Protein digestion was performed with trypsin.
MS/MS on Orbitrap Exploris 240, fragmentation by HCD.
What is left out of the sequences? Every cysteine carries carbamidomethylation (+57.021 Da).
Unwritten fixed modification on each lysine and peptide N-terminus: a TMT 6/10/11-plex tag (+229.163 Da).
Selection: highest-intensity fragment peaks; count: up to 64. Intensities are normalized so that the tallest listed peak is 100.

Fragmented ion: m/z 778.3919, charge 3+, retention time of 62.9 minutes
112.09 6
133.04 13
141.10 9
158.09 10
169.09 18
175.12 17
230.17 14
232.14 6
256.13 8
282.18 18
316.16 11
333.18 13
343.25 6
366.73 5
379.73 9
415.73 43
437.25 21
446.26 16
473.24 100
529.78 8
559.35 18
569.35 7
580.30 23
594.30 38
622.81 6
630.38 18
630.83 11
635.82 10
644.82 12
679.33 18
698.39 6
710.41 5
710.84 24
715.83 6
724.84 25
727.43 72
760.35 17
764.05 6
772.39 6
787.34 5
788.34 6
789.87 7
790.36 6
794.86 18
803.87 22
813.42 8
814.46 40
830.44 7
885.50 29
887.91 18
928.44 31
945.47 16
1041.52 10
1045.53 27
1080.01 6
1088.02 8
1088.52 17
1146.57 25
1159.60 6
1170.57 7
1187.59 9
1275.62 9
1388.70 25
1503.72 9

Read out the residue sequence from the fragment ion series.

The precursor appears at m/z 778.3919 with charge 3+; its neutral mass is 2332.154 Da.

Beginning at water plus a proton (19.018), read the y ions from the C-terminus:
y1 175.12: +156.10 = R
y2 232.14: +57.02 = G
y3 333.18: +101.04 = T
y4 446.26: +113.08 = L/I
y5 559.35: +113.09 = L/I
y6 630.38: +71.03 = A
y7 727.43: +97.05 = P
y8 814.46: +87.03 = S
y9 885.50: +71.04 = A
y10 1045.53: +160.03 = C(+57.02)
y11 1146.57: +101.04 = T
y12 1275.62: +129.05 = E
y13 1388.70: +113.08 = L/I
y14 1503.72: +115.02 = D
The gap from the last y ion to the whole peptide (MH+) is 829.44, which corresponds to unidentified residues

b series read N-terminus first; origin at a proton (1.007):
b1 343.25: +342.24 = L/I with the terminal +229.16
b ion 830.44: +487.19 = unidentified residues
b ion 945.47: +115.03 = D
b ion 1187.59: +242.12 = a gap that could be E + L/I, or N + Q

Result: L[487.19]DLETCASPALLTGR, incomplete where a mass is shown. Any L could be I.

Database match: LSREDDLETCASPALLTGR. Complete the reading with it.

Gap 487.19 -> SRED (487.203)
Whole peptide: calculated 2332.190 Da, measured 2332.154.

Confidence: firm
Peaks accounted for: [(175.12, "y1"), (232.14, "y2"), (333.18, "y3"), (446.26, "y4"), (559.35, "y5"), (630.38, "y6"), (727.43, "y7"), (814.46, "y8"), (885.50, "y9"), (1045.53, "y10"), (1146.57, "y11"), (1275.62, "y12"), (1388.70, "y13"), (1503.72, "y14"), (343.25, "b1"), (830.44, "b5"), (415.73, "b5++"), (945.47, "b6"), (473.24, "b6++"), (529.78, "b7++"), (1187.59, "b8"), (594.30, "b8++"), (644.82, "b9++"), (724.84, "b10++"), (760.35, "b11++"), (803.87, "b12++"), (887.91, "b14++"), (158.09, "y1-NH3"), (316.16, "y3-NH3"), (710.41, "y7-NH3"), (569.35, "b3-NH3"), (698.39, "b4-NH3"), (813.42, "b5-NH3"), (928.44, "b6-NH3"), (1041.52, "b7-NH3"), (1170.57, "b8-NH3"), (635.82, "b9-H2O++"), (715.83, "b10-H2O++"), (794.86, "b12-H2O++"), (1159.60, "a8"), (772.39, "prec-H2O+++"), (141.10, "PA-CO internal"), (169.09, "PA internal"), (256.13, "ASP internal"), (282.18, "PAL internal"), (112.09, "imm. R-NH3"), (133.04, "imm. C(cam)"), (230.17, "whole tag")]